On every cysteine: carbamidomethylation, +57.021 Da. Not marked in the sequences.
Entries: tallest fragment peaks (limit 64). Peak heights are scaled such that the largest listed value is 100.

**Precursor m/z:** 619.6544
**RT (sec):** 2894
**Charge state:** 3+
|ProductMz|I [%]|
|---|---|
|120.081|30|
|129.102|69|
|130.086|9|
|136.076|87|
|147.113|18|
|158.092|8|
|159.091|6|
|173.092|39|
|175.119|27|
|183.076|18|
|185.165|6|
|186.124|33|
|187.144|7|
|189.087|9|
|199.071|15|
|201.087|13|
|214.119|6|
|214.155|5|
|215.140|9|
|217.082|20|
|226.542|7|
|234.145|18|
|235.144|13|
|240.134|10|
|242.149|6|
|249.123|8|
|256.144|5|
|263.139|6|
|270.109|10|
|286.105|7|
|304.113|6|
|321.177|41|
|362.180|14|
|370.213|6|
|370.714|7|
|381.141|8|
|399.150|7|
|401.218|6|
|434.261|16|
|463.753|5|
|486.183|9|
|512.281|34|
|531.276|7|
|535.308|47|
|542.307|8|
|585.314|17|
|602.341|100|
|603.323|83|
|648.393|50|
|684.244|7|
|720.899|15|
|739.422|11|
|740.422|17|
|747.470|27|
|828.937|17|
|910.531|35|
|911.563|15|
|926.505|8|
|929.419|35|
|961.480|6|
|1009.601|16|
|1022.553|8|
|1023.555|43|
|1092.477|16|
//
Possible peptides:
- EASESSEKVYVITISSK [low, 50%]
- EASESSEKVYVLTISSK [low, 50%]
The sequence fits with Ile and with Leu.
Ions assigned, taking the likeliest candidate:
y1-H2O 129.102
y1-NH3 130.086
Y immonium 136.076
y1 147.113
a2 173.092
b2-H2O 183.076
internal IT-CO 187.144
internal SE-CO 189.087
internal SE-H2O 199.071
b2 201.087
internal IT 215.140
internal SE 217.082
y2 234.145
internal VY-CO 235.144
internal VY 263.139
b3-H2O 270.109
internal SES-H2O 286.105
internal SES 304.113
y3 321.177
b4-H2O 399.150
y4 434.261
b5-H2O 486.183
y5 535.308
y6 648.393
y13++ 720.899
y15++ 828.937
y8 910.531
b9-H2O 929.419
y9 1009.601
b10-H2O 1092.477

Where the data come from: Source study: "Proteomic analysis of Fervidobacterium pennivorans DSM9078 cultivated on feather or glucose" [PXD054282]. Sample: Fervidobacterium pennivorans DSM 9078. Sample details: strain: DSM 9078; genome: CP003260. Digested with trypsin. Instrument: Orbitrap Exploris 480.